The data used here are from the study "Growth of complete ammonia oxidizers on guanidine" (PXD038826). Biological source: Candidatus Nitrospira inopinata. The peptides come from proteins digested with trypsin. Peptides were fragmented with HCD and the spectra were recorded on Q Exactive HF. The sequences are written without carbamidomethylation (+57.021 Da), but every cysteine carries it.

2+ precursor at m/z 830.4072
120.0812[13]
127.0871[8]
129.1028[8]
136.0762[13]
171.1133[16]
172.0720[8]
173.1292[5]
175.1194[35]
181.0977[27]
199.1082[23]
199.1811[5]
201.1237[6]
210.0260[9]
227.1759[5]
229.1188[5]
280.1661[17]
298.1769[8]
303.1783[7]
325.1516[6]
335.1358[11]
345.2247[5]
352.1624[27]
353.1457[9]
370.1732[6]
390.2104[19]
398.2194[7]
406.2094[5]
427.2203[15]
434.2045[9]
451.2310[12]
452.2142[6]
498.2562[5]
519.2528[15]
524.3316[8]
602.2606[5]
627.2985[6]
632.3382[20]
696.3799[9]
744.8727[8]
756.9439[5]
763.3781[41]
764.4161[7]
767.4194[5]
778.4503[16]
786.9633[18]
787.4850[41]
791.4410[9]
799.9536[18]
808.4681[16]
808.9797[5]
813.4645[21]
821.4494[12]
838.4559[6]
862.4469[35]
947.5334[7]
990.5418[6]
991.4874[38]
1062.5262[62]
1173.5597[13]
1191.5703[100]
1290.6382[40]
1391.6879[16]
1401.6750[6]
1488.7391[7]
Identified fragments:
- 171.1133: int(PT-28)
- 172.0720: b2
- 173.1292: int(TV-28)
- 175.1194: y1
- 181.0977: int(PT-18)
- 199.1082: int(PT)
- 201.1237: int(TV)
- 229.1188: int(VE)
- 280.1661: int(PTV-18)
- 298.1769: int(PTV)
- 303.1783: y3
- 352.1624: b4-18
- 353.1457: b4-17
- 370.1732: b4
- 390.2104: y4
- 427.2203: int(PTVE)
- 451.2310: b5-18
- 452.2142: b5-17
- 498.2562: int(PTVEA)
- 519.2528: y5
- 627.2985: int(PTVEAE)
- 632.3382: y6
- 744.8727: y14^2
- 763.3781: y7
- 862.4469: y8
- 991.4874: y9
- 1062.5262: y10
- 1173.5597: y11-18
- 1191.5703: y11
- 1290.6382: y12
- 1391.6879: y13
- 1488.7391: y14
Sequence: GNPTVEAEVMLESGAR
ID confidence: 99%
Theoretical neutral mass: 1658.7934 Da | Mass error: +3.9 ppm | Cleavages seen: 13 of 15 | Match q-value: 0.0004 | Protein's organism: Candidatus Nitrospira